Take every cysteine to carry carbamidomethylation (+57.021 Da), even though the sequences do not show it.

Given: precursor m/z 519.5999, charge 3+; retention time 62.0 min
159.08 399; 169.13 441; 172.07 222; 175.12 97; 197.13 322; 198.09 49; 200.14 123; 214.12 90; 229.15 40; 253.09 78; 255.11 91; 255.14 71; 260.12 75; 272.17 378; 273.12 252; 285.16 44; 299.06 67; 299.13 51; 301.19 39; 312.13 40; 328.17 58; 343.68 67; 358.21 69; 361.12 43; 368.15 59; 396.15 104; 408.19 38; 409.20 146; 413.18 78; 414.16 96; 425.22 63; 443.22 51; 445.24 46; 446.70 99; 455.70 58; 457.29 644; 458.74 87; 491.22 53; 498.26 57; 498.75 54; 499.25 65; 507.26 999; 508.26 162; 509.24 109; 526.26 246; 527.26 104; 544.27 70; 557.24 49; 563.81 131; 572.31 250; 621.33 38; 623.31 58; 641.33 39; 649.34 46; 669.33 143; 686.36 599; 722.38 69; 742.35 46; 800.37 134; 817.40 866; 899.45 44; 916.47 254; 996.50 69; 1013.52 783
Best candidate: TGTGNLPVMNDGKPR
Conf.: 99%
Lower-ranked matches: none in contention
Modifications: none | Explained intensity: 84% | Bond coverage: 11 of 14 | Protein's organism: Pseudomonas aeruginosa | Precursor neutral mass: 1555.778 Da
What each peak is: 159.08 b2; 169.13 int. PV-CO; 172.07 int. GN; 175.12 y1; 197.13 int. PV; 229.15 y4^2+; 255.11 int. TGN-H2O; 255.14 y2-NH3; 260.12 b3; 272.17 y2; 273.12 int. TGN; 285.16 int. GNL; 299.13 b4-H2O; 328.17 int. PVM; 343.68 y6^2+; 361.12 int. MND; 409.20 y7^2+; 413.18 b5-H2O; 414.16 b5-NH3; 457.29 y4; 458.74 y8^2+; 498.26 y9-H2O^2+; 498.75 y9-NH3^2+; 499.25 y9-NH3^2+ M+1; 507.26 y9^2+; 526.26 b6-H2O; 544.27 b6; 557.24 int. PVMND; 563.81 y10^2+; 572.31 y5; 623.31 b7-H2O; 641.33 b7; 649.34 y12^2+; 669.33 y6-NH3; 686.36 y6; 722.38 b8-H2O; 800.37 y7-NH3; 817.40 y7; 916.47 y8; 1013.52 y9

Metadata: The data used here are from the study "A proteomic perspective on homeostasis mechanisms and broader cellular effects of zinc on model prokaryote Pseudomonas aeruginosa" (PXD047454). Species: Pseudomonas aeruginosa PAO1. Conditions of this sample: material: cells; medium: M9 minimal medium; time: 16 h (mid-log phase). The sample was digested using trypsin. Data were collected on Q Exactive.